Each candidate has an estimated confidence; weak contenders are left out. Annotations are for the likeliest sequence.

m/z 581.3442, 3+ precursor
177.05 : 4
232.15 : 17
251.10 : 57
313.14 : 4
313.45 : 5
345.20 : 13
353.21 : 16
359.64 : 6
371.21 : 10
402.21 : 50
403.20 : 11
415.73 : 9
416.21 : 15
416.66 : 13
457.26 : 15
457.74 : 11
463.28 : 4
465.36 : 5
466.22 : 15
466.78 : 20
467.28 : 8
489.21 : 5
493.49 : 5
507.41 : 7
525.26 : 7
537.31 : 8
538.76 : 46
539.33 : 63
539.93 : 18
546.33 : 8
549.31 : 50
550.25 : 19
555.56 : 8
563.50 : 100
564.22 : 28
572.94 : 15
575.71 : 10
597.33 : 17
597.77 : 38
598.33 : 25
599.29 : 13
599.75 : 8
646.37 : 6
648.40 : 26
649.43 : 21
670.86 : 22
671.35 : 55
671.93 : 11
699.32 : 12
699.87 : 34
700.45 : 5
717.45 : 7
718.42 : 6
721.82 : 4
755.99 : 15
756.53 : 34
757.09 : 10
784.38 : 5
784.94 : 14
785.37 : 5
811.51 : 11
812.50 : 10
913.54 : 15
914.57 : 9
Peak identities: 232.15 y2 | 345.20 y3 | 402.21 y4 | 403.20 y4 isotope | 466.22 b6 2+ | 538.76 b7-H2O 2+ | 549.31 y5 | 550.25 y5 isotope | 575.71 precursor-H2O 3+ | 597.77 b8 2+ | 598.33 y11 2+ | 646.37 b3 | 648.40 y6 | 671.35 b9 2+ | 699.87 b10 2+ | 717.45 b4 | 755.99 b11 2+ | 784.94 b12 2+ | 811.51 y7 | 913.54 b6-H2O | 914.57 b6-H2O isotope
Proposed sequence: [+304.2071]-IEVALTYVFGIGR, confident
PTMs: a TMTpro tag on the N-terminus
Molecular formula: C76[13C]7H133N17[15N]2O21
Calculated monoisotopic mass: 1741.0099 Da
Mass error: +0.5 ppm
Share of listed intensity explained: 43%
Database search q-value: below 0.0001
Protein match: Small ribosomal subunit protein uS13 (rpsM, A0A291QE42)
Location: 15-27
Taxon: Streptomyces formicae
Measured neutral mass: 1741.011 Da
Order not fixed by the main ion series: I1-E2, L5-T6

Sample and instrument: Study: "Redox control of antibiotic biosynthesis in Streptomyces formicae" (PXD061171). Sample origin: Streptomyces formicae. Sample conditions: material: whole-cell biomass; medium: SFM agar; time: 5 days growth. The proteins were cleaved with trypsin. Fragment spectra were generated by CID and measured on Orbitrap Eclipse. Fragment masses are of low resolution, good to about 0.5 m/z.